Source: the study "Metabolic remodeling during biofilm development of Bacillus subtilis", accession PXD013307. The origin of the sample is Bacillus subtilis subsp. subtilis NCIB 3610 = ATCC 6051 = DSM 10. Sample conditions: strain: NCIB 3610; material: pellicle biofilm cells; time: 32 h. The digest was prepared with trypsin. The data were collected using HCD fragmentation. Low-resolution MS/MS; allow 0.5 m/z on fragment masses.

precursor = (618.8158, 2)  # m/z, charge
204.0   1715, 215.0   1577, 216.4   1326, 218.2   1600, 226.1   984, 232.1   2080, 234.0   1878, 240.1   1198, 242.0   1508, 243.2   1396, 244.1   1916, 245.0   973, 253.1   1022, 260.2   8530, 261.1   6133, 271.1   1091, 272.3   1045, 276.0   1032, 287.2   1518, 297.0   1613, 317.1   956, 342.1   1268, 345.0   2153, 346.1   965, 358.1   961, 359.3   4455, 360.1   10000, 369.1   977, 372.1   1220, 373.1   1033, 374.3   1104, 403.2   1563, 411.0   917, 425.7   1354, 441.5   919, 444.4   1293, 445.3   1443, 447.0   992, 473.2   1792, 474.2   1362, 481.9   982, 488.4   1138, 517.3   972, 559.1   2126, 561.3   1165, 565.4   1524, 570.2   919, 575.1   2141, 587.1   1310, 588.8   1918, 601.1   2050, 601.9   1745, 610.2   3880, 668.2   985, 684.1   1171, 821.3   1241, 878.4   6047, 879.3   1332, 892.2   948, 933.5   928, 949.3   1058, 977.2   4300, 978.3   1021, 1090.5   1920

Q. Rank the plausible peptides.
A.
1. FRGGDESEVLK	99%

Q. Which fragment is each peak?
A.
mz,ion
260.2,y2
287.2,b2-NH3
359.3,y3
488.4,y4
610.2,precursor-H2O++
878.4,b8
879.3,b8 isotope
933.5,y9
977.2,b9
978.3,b9 isotope
1090.5,b10

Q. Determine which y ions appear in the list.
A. y2, y3, y4 and y9.

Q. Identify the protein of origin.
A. Sensor histidine kinase MalK (malK, O05250), residues 110 to 120.

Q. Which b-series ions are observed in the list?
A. b8, b9 and b10.

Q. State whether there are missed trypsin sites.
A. 1 left uncut: after R2.